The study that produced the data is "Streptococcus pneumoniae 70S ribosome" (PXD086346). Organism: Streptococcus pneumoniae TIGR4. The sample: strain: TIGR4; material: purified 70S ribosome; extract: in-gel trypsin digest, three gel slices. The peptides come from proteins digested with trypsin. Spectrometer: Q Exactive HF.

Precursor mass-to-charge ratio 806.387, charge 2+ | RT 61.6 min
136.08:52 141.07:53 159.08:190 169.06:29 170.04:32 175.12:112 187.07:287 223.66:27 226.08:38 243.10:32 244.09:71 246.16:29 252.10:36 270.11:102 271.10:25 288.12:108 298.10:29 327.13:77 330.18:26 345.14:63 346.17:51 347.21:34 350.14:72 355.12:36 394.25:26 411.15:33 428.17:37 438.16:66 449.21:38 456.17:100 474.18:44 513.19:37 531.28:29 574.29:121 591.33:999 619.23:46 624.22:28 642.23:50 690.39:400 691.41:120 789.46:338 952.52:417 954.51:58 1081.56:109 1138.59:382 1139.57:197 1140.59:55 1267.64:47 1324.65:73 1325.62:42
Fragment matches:
m/z 175.12: y1
m/z 246.16: y2
m/z 347.21: y3
m/z 591.33: y5
m/z 690.39: y6
m/z 789.46: y7
m/z 952.52: y8
m/z 1081.56: y9
m/z 1138.59: y10
m/z 1267.64: y11
m/z 1324.65: y12
m/z 187.07: b2
m/z 288.12: b3
m/z 345.14: b4
m/z 474.18: b5
m/z 330.18: y3-NH3
m/z 574.29: y5-NH3
m/z 169.06: b2-H2O
m/z 270.11: b3-H2O
m/z 327.13: b4-H2O
m/z 456.17: b5-H2O
m/z 513.19: b6-H2O
m/z 642.23: b7-H2O
m/z 159.08: a2
m/z 226.08: int(GEG-H2O)
m/z 244.09: int(GEG)
m/z 346.17: int(PFT)
m/z 136.08: imm(Y)
First choice: GETGEGEYVVPFTAR
Estimated confidence: confident, 99%
Mods: none | Elemental formula: C71H106N18O25 | Calculated mass: 1610.7577 Da | Backbone bonds with an ion: 12 of 14 | From protein: DNA-directed RNA polymerase subunit beta' (rpoC, Q97NQ8) | Taxon: Streptococcus pneumoniae